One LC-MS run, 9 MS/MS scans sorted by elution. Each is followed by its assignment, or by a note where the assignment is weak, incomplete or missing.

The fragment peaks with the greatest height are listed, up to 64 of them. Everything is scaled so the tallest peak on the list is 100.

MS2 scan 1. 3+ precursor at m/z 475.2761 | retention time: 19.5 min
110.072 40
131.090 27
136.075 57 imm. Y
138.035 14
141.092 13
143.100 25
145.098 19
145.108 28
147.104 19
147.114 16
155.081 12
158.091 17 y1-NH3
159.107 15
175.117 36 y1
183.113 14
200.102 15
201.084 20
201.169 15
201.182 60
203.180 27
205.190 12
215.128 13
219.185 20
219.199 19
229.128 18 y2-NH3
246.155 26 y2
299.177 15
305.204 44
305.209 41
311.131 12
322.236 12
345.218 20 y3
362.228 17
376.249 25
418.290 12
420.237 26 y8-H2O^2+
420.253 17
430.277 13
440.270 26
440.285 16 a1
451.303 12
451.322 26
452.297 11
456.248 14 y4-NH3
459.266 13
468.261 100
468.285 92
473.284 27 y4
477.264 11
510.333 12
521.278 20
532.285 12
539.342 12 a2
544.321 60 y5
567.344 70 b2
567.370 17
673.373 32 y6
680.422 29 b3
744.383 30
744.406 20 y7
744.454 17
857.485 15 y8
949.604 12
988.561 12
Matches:
1) [iTRAQ8plex]-YVLAEAQVAR (confidence 0.99)
Mods: an iTRAQ 8-plex tag on the N-terminus | Bond coverage: 8 of 9 | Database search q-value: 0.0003

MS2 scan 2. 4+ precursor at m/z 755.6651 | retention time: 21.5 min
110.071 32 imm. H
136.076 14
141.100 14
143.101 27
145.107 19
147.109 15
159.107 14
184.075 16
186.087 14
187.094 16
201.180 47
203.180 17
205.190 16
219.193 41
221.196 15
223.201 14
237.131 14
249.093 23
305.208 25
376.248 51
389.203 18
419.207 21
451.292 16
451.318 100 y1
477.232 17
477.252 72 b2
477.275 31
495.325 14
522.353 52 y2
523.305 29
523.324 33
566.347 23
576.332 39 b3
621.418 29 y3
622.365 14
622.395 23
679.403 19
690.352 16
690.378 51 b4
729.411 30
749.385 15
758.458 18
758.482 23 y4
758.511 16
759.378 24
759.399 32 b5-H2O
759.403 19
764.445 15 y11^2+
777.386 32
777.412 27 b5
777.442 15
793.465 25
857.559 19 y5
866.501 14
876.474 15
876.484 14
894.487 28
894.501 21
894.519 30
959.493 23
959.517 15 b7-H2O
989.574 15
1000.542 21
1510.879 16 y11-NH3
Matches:
1) [iTRAQ8plex]-GDVNSISVGSGTNIQDNSLVHVAK[iTRAQ8plex] (confidence 0.90)
Mods: an iTRAQ 8-plex tag on the N-terminus and an iTRAQ 8-plex tag on K24 | Bond coverage: 10 of 23 | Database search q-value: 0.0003

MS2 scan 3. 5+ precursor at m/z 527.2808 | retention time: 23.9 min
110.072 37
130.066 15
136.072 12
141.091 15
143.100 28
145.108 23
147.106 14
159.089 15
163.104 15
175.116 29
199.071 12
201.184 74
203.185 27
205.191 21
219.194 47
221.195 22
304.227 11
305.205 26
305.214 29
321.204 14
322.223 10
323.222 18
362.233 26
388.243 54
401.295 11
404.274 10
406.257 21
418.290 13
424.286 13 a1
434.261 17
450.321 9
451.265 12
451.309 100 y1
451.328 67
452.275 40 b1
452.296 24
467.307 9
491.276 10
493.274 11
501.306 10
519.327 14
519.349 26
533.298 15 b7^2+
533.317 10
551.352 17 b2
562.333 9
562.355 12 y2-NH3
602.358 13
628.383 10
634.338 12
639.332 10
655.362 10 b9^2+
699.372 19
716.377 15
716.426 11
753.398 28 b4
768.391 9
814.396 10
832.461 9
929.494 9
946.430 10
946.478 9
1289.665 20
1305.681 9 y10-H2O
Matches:
1) [iTRAQ8plex]-FVSDVGRFPVAGSEDDAQK[iTRAQ8plex] (confidence 0.90)
Mods: an iTRAQ 8-plex tag on the N-terminus and an iTRAQ 8-plex tag on K19 | Bond coverage: 6 of 18 | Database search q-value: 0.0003

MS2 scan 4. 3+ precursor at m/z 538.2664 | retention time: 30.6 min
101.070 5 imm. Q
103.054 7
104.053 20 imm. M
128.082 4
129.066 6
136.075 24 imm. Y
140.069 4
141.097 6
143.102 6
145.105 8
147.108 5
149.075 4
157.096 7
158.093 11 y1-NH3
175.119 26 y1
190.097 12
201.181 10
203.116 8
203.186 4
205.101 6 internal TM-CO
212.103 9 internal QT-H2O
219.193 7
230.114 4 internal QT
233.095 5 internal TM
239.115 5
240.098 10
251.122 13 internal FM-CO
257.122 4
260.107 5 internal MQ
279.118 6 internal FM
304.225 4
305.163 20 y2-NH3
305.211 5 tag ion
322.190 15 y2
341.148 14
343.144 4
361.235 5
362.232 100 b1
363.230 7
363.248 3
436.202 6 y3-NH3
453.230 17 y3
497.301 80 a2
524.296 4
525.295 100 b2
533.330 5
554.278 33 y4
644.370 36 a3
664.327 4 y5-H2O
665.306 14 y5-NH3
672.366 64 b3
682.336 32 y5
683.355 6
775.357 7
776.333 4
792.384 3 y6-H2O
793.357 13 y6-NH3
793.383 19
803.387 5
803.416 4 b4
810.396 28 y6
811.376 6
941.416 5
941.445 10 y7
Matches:
1) [iTRAQ8plex]-GYFMQQTMFR (confidence 0.99)
Mods: an iTRAQ 8-plex tag on the N-terminus | Bond coverage: 9 of 9 | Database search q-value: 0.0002

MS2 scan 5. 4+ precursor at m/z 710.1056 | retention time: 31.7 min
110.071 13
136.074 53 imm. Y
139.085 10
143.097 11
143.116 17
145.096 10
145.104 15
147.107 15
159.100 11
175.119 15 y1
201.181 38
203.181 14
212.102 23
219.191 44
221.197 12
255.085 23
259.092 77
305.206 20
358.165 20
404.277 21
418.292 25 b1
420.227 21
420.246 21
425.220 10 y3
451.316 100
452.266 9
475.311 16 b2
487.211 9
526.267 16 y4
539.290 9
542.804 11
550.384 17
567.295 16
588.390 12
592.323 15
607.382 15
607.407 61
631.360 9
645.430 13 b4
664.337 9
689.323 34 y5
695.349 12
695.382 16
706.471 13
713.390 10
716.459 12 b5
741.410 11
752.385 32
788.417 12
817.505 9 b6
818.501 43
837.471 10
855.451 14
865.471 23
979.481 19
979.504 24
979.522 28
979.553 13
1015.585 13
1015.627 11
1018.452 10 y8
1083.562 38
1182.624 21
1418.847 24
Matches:
1) [iTRAQ8plex]-LGLGATANPNEVSQYDDVYTSYR (confidence 0.90)
Mods: an iTRAQ 8-plex tag on the N-terminus | Bond coverage: 10 of 22 | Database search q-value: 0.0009
Probable co-eluting peptide: [iTRAQ8plex]-DFQGLNPNSFDGNGNYSVGVK[iTRAQ8plex], charge 4, m/z 710.11; its peaks: y1 451.316, y2 550.384, y3 607.407, y4 706.471, b4 752.385, b5 865.471

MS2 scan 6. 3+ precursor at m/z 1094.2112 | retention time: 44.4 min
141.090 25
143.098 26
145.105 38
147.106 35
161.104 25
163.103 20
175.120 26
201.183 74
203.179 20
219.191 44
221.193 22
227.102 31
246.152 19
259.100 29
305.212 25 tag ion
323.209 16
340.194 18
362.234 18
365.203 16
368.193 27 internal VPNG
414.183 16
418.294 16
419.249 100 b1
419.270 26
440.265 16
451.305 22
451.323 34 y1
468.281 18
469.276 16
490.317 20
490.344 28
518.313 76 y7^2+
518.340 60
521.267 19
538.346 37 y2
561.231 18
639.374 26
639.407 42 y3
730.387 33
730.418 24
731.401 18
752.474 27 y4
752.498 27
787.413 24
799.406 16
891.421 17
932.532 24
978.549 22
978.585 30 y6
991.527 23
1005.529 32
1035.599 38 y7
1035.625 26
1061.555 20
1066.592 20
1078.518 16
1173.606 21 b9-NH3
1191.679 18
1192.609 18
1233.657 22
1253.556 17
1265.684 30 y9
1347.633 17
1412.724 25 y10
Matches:
1) [iTRAQ8plex]-NVPNGFGSIFAMDDVM[Oxidation]TEGPELTSK[iTRAQ8plex] (confidence 0.75)
2) [iTRAQ8plex]-NVPNGFGSIFAM[Oxidation]DDVMTEGPELTSK[iTRAQ8plex] (confidence 0.15)

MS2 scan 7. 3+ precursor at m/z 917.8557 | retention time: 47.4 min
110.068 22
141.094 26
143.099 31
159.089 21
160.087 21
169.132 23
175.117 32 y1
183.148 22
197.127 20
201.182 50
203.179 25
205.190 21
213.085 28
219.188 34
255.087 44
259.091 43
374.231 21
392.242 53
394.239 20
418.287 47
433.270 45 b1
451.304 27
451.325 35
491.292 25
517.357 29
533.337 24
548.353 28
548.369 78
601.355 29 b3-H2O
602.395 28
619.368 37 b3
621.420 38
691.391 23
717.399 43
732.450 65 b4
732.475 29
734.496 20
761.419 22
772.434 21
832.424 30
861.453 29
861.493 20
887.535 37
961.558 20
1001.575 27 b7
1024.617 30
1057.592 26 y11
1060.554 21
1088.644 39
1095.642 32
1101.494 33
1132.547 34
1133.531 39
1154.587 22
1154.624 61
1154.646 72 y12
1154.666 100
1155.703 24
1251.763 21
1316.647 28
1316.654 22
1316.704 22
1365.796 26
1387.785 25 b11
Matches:
1) [iTRAQ8plex]-QVSLPTATLDGPIPPVGALSSALSR (confidence 0.90)
Mods: an iTRAQ 8-plex tag on the N-terminus | Bond coverage: 8 of 24 | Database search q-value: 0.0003

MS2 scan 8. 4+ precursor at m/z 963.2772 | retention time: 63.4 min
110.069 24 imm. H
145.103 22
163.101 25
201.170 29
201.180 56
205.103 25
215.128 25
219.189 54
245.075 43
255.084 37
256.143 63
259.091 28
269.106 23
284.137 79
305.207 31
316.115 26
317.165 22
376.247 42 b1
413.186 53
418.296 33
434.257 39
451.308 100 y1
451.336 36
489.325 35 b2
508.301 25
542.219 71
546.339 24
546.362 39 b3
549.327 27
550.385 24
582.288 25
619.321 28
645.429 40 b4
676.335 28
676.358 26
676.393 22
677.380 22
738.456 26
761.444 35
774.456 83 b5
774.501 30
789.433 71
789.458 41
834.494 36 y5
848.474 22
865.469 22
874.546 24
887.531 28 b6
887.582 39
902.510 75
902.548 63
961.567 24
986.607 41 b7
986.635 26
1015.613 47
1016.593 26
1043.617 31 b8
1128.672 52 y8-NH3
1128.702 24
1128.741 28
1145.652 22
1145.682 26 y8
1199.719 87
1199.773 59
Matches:
1) [iTRAQ8plex]-AIGVELVGFDEAIATADFISLHMPLTPATNK[iTRAQ8plex] (confidence 0.90)
Mods: an iTRAQ 8-plex tag on the N-terminus and an iTRAQ 8-plex tag on K31 | Bond coverage: 11 of 30 | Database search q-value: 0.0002

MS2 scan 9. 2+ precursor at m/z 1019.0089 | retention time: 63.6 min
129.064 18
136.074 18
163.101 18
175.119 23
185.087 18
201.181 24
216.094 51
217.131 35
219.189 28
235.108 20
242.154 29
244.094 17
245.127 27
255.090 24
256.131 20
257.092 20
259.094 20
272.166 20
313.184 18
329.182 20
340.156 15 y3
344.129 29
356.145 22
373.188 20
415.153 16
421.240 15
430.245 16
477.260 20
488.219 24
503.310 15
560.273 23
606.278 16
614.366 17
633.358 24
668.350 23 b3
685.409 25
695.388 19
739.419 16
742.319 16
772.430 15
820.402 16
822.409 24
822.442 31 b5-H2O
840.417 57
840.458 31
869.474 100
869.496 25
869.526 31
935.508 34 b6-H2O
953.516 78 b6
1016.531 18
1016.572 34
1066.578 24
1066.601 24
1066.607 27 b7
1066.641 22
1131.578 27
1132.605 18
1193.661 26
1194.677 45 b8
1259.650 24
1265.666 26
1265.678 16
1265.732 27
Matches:
1) [iTRAQ8plex]-FDTATILQAMETAFSS (confidence 0.90)
Mods: an iTRAQ 8-plex tag on the N-terminus | Bond coverage: 5 of 15 | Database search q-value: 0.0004

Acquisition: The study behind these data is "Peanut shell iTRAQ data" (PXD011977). The sample comes from Arachis hypogaea. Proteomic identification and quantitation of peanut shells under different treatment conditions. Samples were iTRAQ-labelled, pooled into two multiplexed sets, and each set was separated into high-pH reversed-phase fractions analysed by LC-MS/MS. Experimental condition: run type: fraction series; material: shell; extract: high-pH reversed-phase peptide fraction; itraq channels: mixed treatment conditions. Proteolytic enzyme: trypsin. Spectrometer: TripleTOF 5600.